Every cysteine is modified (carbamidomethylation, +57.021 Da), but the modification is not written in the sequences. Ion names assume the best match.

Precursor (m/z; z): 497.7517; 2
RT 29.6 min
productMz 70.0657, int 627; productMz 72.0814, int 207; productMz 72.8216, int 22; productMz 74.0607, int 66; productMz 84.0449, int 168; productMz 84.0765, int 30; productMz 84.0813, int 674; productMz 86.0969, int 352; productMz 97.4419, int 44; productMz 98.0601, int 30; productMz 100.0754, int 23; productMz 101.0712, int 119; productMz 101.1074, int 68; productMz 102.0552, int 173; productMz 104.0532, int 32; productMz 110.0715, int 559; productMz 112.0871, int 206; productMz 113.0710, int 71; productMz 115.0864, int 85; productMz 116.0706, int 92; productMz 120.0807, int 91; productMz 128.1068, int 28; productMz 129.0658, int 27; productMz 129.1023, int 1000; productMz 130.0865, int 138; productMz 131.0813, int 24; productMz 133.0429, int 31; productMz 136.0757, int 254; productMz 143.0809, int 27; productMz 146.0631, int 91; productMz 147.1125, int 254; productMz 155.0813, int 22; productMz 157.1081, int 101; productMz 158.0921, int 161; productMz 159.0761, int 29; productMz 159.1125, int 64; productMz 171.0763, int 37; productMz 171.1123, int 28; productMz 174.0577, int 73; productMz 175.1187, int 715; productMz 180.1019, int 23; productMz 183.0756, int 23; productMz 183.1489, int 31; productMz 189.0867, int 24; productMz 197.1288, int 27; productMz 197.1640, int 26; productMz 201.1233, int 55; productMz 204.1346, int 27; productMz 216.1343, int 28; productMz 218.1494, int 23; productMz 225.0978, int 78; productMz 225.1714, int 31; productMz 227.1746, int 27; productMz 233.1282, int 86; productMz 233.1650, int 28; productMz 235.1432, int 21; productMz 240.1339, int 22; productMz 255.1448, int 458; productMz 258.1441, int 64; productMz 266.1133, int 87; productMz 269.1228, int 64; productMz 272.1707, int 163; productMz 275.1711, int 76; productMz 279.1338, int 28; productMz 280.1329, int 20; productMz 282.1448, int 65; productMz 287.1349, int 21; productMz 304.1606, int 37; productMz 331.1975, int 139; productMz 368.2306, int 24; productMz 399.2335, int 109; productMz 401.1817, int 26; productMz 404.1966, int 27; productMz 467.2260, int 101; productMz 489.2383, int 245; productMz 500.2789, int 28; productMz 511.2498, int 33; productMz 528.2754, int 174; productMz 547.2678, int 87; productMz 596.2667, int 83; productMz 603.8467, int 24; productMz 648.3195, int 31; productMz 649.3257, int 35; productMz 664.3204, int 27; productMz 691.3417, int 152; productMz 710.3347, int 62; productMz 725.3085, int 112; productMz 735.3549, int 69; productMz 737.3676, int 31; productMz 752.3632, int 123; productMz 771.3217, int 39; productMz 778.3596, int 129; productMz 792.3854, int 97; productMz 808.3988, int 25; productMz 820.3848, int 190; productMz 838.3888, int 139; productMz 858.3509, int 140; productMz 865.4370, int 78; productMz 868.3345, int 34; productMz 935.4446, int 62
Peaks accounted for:
175.1187  y1 +R
304.1606  y2 +E
467.2260  y3 +Y
596.2667  y4 +E
725.3085  y5 +E
838.3888  y6 +L
399.2335  b3 +RLE
528.2754  b4 +E
691.3417  b5 +Y
820.3848  b6 +E
157.1081  y1-H2O
158.0921  y1-NH3
287.1349  y2-NH3
511.2498  b4-NH3
500.2789  a4
792.3854  a6
489.2383  parent-NH3++
84.0449  imm E-H2O
86.0969  imm L/I
102.0552  imm E
112.0871  imm R-NH3
136.0757  imm Y
Proposed sequence: RLEEYER
Match probability: 99%
Runners-up: none found
PTMs: none
Formula: C42H67N13O15
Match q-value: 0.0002
From protein: RAS protein activator like 2 (Rasal2, E9PW37)
Location: 1153-1159
Organism: Mus musculus
Order taken from the database: none

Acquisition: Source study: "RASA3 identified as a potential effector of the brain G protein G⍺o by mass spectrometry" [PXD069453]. The sample comes from Mus musculus. Sample details: material: whole brain lysate immunoprecipitate; treatment: anti-Gαo IP, GDP; dose: 100 µM nucleotide; extract: gel plug in-gel tryptic digest. Proteolytic enzyme: trypsin. Mass spectrometer used: Q Exactive Plus.